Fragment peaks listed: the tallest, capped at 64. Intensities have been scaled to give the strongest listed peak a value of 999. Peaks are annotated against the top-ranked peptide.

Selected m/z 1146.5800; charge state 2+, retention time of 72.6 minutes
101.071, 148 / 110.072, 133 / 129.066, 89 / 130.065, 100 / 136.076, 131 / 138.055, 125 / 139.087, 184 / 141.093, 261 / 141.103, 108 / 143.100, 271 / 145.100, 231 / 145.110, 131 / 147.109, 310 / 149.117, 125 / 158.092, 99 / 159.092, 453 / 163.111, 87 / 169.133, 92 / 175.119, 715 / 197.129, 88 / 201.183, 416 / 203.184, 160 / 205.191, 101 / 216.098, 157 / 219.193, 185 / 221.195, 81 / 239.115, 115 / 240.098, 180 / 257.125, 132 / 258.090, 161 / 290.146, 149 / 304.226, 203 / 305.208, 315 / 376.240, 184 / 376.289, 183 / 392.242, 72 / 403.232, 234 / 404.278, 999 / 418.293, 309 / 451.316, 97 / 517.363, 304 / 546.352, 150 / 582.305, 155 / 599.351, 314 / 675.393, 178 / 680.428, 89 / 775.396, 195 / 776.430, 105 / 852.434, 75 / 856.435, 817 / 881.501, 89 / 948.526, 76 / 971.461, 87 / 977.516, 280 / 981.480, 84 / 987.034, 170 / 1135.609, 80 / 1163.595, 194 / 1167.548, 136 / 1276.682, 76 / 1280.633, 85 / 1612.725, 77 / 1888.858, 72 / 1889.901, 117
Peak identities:
y(1) +R: 175.119
y(6): 852.434
y(7) +E: 981.480
y(9) +GE: 1167.548
y(10) +L: 1280.633
y(13) +SNM: 1612.725
y(15) +LY: 1888.858
b(1) +[iTRAQ8plex]-V: 404.278
b(2) +L: 517.363
b(3) +Y: 680.428
b(5) +SN: 881.501
y(1)-17: 158.092
a(1): 376.289
immonium Y: 136.076
immonium W: 159.092
Proposed peptide: [iTRAQ8plex]-VLYSNMLGEENTYLWR (0.99)
PTMs: an iTRAQ 8-plex tag on the N-terminus
Chemical formula: C97[13C]7H158N25[15N]O30S
Cleavages seen: 9 of 15
From protein: Solute carrier family 25 member 3 (SLC25A3, Q00325)
Precursor neutral mass: 2291.145 Da
Residues whose order the peaks leave open: S4-N5, G8-E9, N11-W15

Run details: Species: Homo sapiens. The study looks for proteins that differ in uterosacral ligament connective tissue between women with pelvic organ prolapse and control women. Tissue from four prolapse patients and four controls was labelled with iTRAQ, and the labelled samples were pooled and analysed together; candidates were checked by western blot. Experimental condition: material: uterosacral ligament connective tissue. The protease here was trypsin. Acquisition was done on Q Exactive.